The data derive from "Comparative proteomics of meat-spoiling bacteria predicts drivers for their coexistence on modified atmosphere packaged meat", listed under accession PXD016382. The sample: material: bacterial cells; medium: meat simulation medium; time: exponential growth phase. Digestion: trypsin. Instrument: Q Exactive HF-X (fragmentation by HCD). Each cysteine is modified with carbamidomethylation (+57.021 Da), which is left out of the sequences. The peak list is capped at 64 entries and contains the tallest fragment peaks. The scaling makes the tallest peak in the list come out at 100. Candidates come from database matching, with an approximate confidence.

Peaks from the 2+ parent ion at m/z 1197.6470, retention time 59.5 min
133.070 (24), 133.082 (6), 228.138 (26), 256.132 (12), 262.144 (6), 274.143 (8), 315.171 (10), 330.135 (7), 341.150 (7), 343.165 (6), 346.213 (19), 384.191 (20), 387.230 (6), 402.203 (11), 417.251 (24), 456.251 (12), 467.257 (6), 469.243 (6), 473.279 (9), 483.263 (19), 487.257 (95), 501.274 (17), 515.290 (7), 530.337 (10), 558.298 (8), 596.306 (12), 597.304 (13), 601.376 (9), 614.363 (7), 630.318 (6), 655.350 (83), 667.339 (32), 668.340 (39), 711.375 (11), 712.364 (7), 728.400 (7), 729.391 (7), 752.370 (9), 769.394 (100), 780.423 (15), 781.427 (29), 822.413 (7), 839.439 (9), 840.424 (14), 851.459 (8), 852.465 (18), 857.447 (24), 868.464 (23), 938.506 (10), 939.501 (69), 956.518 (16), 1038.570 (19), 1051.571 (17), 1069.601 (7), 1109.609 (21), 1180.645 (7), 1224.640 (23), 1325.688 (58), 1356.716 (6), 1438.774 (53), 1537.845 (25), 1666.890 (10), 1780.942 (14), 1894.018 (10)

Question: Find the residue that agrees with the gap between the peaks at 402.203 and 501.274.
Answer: The gap amounts to 99.071; the matching residue is valine (V) at residue mass 99.068.

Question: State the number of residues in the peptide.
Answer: The peptide is 23 residues long.

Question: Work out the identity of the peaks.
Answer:
ion	m/z
b(2)+	228.138
int(SSV-H2O)	256.132
y(2)+	262.144
int(SSV)	274.143
b(3)+	315.171
int(PQD)	341.150
int(NEV)	343.165
b(4)-H2O+	384.191
int(SSVL)	387.230
b(4)+	402.203
int(VLNE)	456.251
y(4)-H2O+	469.243
a(5)+	473.279
b(5)-H2O+	483.263
y(4)+	487.257
b(5)+	501.274
y(5)+	558.298
b(6)+	614.363
y(6)+	655.350
b(7)-NH3+	711.375
b(7)+	728.400
y(7)-NH3+	752.370
y(7)+	769.394
b(8)-H2O+	839.439
b(8)-NH3+	840.424
b(8)+	857.447
y(8)+	868.464
b(9)-H2O+	938.506
y(9)+	939.501
b(9)+	956.518
y(10)+	1038.570
b(10)+	1069.601
y(11)+	1109.609
y(12)+	1224.640
y(13)+	1325.688
b(13)+	1356.716
y(14)+	1438.774
y(15)+	1537.845
y(16)+	1666.890
y(17)+	1780.942
y(18)+	1894.018

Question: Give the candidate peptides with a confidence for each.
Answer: VQSSVLNEVITDAVAVNPAPQDK
Confidence in the match: near certain, 99%
Alternatives: none found

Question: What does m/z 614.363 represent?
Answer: The peak at m/z 614.363 comes from b(6)+, that is, the first 6 residues (VQSSVL), charge 1+.

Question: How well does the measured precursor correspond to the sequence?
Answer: Theoretical m/z 1197.6292; mass error +14.9 ppm.

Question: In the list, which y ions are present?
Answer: y2, y4, y5, y6, y7, y8, y9, y10, y11, y12, y13, y14, y15, y16, y17 and y18.

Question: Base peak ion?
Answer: The peak at m/z 769.394 belongs to y(7)+, i.e. the last 7 residues (NPAPQDK), charge 1+.